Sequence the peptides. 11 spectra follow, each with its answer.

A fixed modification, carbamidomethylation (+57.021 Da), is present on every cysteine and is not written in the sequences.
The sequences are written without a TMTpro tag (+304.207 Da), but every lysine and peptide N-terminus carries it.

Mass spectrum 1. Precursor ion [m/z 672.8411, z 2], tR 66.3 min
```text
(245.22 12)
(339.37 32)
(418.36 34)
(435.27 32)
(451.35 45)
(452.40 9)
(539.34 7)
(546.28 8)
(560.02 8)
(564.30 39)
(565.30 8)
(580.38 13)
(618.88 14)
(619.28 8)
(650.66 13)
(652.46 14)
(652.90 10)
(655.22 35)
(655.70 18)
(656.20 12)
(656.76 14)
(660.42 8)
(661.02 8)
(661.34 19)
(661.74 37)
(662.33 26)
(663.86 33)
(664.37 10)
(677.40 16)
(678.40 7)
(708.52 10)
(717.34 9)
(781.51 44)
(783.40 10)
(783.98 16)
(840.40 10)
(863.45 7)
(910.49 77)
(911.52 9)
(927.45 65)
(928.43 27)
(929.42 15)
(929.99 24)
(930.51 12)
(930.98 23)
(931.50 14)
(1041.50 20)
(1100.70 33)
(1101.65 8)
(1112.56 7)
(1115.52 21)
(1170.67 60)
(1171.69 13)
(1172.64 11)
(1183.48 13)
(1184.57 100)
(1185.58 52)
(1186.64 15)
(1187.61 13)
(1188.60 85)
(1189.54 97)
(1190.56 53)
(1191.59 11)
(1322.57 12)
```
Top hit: LSFEEMER [0.99]
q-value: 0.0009
Source protein: Nexilin (NEXN, Q0ZGT2)
Precursor neutral mass: 1343.668 Da
Explained peaks: 418.36 = b1, 435.27 = y3, 546.28 = y4-H2O, 564.30 = y4, 565.30 = y4 isotope, 652.46 = b3, 663.86 = precursor-H2O++, 781.51 = b4, 840.40 = y6, 910.49 = b5, 911.52 = b5 isotope, 927.45 = y7, 928.43 = y7 isotope, 1041.50 = b6, 1170.67 = b7, 1171.69 = b7 isotope

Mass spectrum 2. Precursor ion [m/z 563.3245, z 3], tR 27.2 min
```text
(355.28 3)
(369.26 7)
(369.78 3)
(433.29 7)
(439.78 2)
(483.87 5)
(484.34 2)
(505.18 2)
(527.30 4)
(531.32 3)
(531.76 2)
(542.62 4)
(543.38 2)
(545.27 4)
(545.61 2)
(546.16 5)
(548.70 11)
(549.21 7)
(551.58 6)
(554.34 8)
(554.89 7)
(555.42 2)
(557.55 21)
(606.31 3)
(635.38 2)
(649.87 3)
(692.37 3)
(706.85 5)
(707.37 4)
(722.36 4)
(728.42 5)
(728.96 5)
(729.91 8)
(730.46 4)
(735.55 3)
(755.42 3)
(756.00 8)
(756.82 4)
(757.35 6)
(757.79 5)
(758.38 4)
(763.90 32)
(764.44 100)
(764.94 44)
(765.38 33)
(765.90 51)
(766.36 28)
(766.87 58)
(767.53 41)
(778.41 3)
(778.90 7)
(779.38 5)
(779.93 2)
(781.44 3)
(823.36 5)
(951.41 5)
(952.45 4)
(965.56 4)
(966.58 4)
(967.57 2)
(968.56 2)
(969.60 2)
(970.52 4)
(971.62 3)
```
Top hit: KQTSGTSNTR [0.90]
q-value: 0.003
Source protein: Protein SCAF11 (SCAF11, Q99590)
Precursor neutral mass: 1686.952 Da
Explained peaks: 557.55 = precursor-H2O+++, 635.38 = y6, 722.36 = y7, 823.36 = y8, 951.41 = y9, 952.45 = y9 isotope, 966.58 = b3, 967.57 = b3 isotope

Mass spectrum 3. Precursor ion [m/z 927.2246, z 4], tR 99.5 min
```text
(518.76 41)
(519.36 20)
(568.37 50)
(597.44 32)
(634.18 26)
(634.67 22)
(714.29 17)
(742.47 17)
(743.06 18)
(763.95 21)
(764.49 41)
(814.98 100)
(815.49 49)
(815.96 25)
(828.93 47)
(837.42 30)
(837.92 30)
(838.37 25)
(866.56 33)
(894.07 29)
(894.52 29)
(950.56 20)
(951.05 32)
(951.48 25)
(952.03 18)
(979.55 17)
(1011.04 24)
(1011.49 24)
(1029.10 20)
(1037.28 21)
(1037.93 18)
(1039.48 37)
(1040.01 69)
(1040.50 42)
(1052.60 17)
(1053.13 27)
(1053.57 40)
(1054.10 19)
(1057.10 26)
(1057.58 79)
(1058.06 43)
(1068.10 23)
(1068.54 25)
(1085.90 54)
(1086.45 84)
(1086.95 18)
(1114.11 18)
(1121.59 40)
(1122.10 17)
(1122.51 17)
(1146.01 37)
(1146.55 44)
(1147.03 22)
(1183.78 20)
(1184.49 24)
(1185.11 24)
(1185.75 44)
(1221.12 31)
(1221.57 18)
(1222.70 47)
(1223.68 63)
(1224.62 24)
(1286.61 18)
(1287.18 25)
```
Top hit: QAAAYGLGVMAQYGGDNYRPFCTEALPLLVR [0.90]
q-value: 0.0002
Source protein: Importin-5 (IPO5, O00410)
Precursor neutral mass: 3704.869 Da
Explained peaks: 597.44 = y5, 866.56 = b6, 979.55 = b7, 1011.04 = y17++, 1040.01 = y18++, 1068.10 = b18++, 1146.55 = b19++, 1185.11 = y20++, 1286.61 = y22++

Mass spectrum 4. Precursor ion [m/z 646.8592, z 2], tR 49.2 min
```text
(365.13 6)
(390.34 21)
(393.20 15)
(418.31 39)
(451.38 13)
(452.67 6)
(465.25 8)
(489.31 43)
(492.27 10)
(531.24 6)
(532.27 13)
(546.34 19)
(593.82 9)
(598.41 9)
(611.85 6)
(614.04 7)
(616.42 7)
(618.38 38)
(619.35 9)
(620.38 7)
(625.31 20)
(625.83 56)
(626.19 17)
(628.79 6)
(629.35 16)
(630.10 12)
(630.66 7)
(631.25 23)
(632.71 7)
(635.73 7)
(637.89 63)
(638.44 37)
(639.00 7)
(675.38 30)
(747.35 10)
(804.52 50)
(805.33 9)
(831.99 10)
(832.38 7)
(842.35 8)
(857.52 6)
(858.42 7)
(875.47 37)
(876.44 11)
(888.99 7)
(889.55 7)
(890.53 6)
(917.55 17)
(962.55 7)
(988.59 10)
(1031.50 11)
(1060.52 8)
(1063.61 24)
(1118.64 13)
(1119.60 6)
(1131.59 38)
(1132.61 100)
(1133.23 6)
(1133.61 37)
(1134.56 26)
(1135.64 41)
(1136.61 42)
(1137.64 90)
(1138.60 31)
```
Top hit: IQEELNSR [0.99]
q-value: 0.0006
Source protein: Microtubule-actin cross-linking factor 1, isoforms 1/2/3/4/5 (MACF1, Q9UPN3)
Precursor neutral mass: 1291.704 Da
Explained peaks: 390.34 = a1, 418.31 = b1, 489.31 = y4, 546.34 = b2, 618.38 = y5, 619.35 = y5 isotope, 637.89 = precursor-H2O++, 675.38 = b3, 747.35 = y6, 804.52 = b4, 805.33 = b4 isotope, 857.52 = y7-H2O, 858.42 = y7-NH3, 875.47 = y7, 876.44 = y7 isotope, 889.55 = a5, 917.55 = b5, 1031.50 = b6, 1118.64 = b7, 1119.60 = b7 isotope

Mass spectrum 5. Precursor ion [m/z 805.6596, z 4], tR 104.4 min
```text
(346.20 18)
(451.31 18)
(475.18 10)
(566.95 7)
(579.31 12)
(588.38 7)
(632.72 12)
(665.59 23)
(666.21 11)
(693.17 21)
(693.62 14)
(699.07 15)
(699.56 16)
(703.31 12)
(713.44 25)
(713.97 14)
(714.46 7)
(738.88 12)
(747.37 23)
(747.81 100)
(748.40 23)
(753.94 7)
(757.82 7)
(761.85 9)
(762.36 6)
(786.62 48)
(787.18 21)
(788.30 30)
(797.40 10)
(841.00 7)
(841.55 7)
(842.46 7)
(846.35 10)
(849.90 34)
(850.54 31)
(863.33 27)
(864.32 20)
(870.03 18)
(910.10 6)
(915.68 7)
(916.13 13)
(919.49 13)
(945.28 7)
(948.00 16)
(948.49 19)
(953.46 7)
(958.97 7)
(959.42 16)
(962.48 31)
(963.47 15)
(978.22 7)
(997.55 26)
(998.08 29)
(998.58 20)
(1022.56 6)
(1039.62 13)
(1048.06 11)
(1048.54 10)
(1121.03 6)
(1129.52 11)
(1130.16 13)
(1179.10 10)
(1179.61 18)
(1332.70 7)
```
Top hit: KEPEAFDWSPVVTYVCDLEGNR [0.99]
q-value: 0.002
Source protein: Nicotinamide N-methyltransferase (NNMT, P40261)
Precursor neutral mass: 3218.609 Da
Explained peaks: 346.20 = y3, 475.18 = y4, 588.38 = y5, 703.31 = y6, 761.85 = y13++, 846.35 = y7-NH3, 849.90 = b9++, 863.33 = y7, 948.49 = b11++, 962.48 = y8, 963.47 = y8 isotope, 997.55 = b12++, 1048.06 = b13++, 1179.61 = b15++

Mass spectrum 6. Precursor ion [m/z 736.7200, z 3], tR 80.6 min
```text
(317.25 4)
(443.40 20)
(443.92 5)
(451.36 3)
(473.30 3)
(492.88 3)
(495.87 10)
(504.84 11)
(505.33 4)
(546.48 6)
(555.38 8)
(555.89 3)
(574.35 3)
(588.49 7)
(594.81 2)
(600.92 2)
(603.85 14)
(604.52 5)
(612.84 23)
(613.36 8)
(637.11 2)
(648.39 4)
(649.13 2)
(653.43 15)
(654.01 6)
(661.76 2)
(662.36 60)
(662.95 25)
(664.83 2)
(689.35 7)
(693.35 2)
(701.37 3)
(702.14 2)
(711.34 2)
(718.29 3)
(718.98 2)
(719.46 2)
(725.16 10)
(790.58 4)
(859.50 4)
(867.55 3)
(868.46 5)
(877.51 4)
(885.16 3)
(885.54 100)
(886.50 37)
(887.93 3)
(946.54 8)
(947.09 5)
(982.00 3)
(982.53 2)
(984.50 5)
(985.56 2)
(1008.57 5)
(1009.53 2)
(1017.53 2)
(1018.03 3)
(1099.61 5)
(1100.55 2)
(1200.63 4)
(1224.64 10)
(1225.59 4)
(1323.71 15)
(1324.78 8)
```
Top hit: GLLSDSMTDVPVDTGVAAR [0.99]
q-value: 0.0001
Source protein: Tumor protein D54 (TPD52L2, O43399)
Precursor neutral mass: 2207.138 Da
Explained peaks: 317.25 = y3, 443.40 = y9++, 473.30 = y5, 492.88 = y10++, 504.84 = b7++, 555.38 = b8++, 574.35 = y6, 588.49 = b3, 603.85 = b9-H2O++, 612.84 = b9++, 653.43 = b10-H2O++, 662.36 = b10++, 689.35 = y7, 790.58 = b5, 877.51 = b6, 885.54 = y9, 886.50 = y9 isotope, 887.93 = b15-H2O++, 946.54 = b16++, 982.00 = b17++, 984.50 = y10, 985.56 = y10 isotope, 1008.57 = b7, 1009.53 = b7 isotope, 1017.53 = b18++, 1099.61 = y11, 1100.55 = y11 isotope, 1200.63 = y12, 1224.64 = b9, 1225.59 = b9 isotope, 1323.71 = b10, 1324.78 = b10 isotope

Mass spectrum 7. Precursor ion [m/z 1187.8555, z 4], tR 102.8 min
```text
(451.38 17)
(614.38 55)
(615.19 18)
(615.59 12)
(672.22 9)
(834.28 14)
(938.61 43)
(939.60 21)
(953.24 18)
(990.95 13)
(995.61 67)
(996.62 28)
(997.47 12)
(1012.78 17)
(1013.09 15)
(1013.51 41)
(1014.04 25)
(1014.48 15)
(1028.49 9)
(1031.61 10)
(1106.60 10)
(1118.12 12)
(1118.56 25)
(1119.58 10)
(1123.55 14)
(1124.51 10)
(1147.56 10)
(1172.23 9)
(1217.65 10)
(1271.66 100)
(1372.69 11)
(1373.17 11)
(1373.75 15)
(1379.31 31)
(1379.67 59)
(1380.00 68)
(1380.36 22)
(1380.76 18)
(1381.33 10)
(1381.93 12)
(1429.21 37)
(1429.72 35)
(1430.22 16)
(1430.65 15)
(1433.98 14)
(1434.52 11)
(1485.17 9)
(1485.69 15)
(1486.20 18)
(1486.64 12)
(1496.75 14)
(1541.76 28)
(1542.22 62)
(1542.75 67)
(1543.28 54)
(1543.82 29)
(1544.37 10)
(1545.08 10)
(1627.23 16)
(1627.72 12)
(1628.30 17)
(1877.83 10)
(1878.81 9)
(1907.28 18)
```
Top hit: IADISQVYTQNAEMRPLGCCMILIGIDEEQGPQVYK [0.90]
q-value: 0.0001
Source protein: Proteasome subunit alpha type-6 (PSMA6, P60900)
Precursor neutral mass: 4747.393 Da
Explained peaks: 451.38 = y1, 614.38 = y2, 615.19 = y2 isotope, 834.28 = y12++, 938.61 = y5, 939.60 = y5 isotope, 995.61 = y6, 996.62 = y6 isotope, 1013.09 = b15++, 1031.61 = b7, 1106.60 = y7-NH3, 1118.12 = b17++, 1123.55 = y7, 1124.51 = y7 isotope, 1217.65 = b19-H2O++, 1485.69 = b23++, 1496.75 = y10, 1542.22 = b24++, 1627.23 = b26++, 1877.83 = b30++

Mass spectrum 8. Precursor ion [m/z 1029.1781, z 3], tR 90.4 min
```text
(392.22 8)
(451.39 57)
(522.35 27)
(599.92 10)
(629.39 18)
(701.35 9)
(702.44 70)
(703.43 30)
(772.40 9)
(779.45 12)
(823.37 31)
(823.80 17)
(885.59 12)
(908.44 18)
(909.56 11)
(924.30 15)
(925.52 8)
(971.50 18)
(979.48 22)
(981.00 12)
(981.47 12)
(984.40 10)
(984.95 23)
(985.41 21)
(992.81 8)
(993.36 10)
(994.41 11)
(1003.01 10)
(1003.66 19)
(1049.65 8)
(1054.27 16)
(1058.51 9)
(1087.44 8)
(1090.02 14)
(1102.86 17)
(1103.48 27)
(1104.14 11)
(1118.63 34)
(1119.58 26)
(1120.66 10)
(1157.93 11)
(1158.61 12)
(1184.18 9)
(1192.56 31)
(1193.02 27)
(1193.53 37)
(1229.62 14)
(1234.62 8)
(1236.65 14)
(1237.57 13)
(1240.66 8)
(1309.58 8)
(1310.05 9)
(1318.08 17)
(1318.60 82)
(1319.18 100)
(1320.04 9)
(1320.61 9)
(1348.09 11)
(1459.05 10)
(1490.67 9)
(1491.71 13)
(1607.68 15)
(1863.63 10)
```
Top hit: SPNVPGDFPDCPAGMLFAEEQAK [0.90]
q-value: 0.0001
Source protein: Ribonucleases P/MRP protein subunit POP1 (POP1, Q99575)
Precursor neutral mass: 3084.512 Da
Explained peaks: 392.22 = b1, 451.39 = y1, 522.35 = y2, 702.44 = b4, 703.43 = b4 isotope, 779.45 = y4, 908.44 = y5, 909.56 = y5 isotope, 924.30 = b15++, 971.50 = b7, 979.48 = y6, 984.95 = y15++, 1054.27 = b17++, 1058.51 = y16++, 1118.63 = b8, 1119.58 = b8 isotope, 1192.56 = y19++, 1318.60 = b22++, 1348.09 = y22++, 1490.67 = b11

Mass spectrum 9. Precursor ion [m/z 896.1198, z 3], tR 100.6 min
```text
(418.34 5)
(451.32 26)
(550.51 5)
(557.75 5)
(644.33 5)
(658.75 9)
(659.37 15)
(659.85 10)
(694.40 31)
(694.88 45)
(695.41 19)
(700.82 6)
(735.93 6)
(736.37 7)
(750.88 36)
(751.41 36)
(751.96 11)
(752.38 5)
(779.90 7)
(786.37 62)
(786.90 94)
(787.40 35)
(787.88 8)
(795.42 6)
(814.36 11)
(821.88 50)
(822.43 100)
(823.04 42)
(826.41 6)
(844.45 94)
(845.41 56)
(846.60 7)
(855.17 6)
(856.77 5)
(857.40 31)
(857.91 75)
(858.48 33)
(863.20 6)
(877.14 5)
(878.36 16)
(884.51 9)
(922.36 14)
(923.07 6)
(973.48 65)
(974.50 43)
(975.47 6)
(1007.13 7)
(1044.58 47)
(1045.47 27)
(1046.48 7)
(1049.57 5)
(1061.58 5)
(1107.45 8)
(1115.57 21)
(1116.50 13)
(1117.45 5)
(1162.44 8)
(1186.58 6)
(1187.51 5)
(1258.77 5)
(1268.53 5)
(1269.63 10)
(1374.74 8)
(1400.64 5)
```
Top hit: EPAPCAALMAALAAAEPADSGLER [0.90]
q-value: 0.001
Source protein: Protein HGH1 homolog (HGH1, Q9BTY7)
Precursor neutral mass: 2685.338 Da
Explained peaks: 659.37 = y6-NH3, 750.88 = b12++, 786.37 = b13++, 822.43 = b14++, 826.41 = y8-H2O, 844.45 = y8, 845.41 = y8 isotope, 857.91 = b15++, 922.36 = b16++, 973.48 = y9, 974.50 = y9 isotope, 1044.58 = y10, 1045.47 = y10 isotope, 1107.45 = b20++, 1115.57 = y11, 1116.50 = y11 isotope, 1186.58 = y12, 1187.51 = y12 isotope

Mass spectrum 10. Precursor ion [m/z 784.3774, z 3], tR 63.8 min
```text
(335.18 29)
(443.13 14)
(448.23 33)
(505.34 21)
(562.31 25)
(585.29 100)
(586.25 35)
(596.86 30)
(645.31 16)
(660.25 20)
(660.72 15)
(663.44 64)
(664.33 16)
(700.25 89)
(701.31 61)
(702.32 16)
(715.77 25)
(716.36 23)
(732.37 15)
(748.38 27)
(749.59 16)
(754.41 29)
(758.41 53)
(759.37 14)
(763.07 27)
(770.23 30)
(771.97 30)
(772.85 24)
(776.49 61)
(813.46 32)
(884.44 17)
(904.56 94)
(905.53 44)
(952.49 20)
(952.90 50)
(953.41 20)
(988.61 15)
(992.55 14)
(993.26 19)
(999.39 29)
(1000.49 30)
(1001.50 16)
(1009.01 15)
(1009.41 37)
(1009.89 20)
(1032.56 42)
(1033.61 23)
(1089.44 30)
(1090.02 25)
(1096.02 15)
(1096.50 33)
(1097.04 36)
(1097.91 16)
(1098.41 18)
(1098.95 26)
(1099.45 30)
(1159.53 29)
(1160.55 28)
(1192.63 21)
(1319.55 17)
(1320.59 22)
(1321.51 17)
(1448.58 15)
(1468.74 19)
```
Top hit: SLGTIQQCCDAIDHLCR [0.99]
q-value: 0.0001
Source protein: DNA-dependent protein kinase catalytic subunit (PRKDC, P78527)
Precursor neutral mass: 2350.110 Da
Explained peaks: 335.18 = y2, 448.23 = y3, 505.34 = b2, 562.31 = b3, 585.29 = y4, 586.25 = y4 isotope, 596.86 = b8++, 645.31 = b4-H2O, 660.25 = y10++, 663.44 = b4, 664.33 = b4 isotope, 700.25 = y5, 776.49 = b5, 813.46 = y6, 884.44 = y7, 904.56 = b6, 905.53 = b6 isotope, 952.90 = b14++, 999.39 = y8, 1000.49 = b15-NH3++ or b15-H2O++, 1009.41 = b15++, 1032.56 = b7, 1033.61 = b7 isotope, 1089.44 = b16++, 1159.53 = y9, 1192.63 = b8, 1319.55 = y10

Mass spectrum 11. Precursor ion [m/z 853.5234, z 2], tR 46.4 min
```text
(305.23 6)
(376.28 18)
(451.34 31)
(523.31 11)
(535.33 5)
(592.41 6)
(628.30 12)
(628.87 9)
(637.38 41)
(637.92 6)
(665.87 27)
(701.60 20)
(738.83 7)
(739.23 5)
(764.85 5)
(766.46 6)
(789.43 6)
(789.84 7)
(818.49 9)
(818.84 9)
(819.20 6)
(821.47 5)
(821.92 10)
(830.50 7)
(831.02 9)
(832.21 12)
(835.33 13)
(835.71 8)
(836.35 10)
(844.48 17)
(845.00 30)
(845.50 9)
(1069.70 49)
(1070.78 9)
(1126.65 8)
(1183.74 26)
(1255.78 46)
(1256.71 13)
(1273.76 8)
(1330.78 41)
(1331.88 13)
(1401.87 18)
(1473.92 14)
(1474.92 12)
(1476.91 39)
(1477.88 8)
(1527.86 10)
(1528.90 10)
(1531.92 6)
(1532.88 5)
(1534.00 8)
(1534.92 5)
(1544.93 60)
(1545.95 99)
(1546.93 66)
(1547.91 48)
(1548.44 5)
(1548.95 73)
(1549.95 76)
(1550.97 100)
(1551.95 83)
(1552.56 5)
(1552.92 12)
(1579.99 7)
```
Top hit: AFNKGEK [0.99]
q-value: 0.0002
Source protein: Integrin beta-1 (ITGB1, P05556)
Precursor neutral mass: 1705.032 Da
Explained peaks: 376.28 = b1, 451.34 = y1, 523.31 = b2, 592.41 = y5++, 637.38 = y3 or b3, 665.87 = y6++, 844.48 = precursor-H2O++, 1069.70 = y4, 1070.78 = y4 isotope, 1126.65 = b5, 1183.74 = y5, 1255.78 = b6, 1256.71 = b6 isotope, 1330.78 = y6, 1331.88 = y6 isotope

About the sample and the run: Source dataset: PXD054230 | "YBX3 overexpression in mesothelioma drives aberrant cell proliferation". Taxon: Homo sapiens. Sample conditions: material: cultured cells; mixed conditions: mesothelioma patient-derived cell lines 7T, 8T, 13T and healthy primary control cells. The proteins underwent trypsin digestion. Spectra from Orbitrap Fusion Lumos, fragmentation method CID. Fragment tolerance: 0.5 m/z.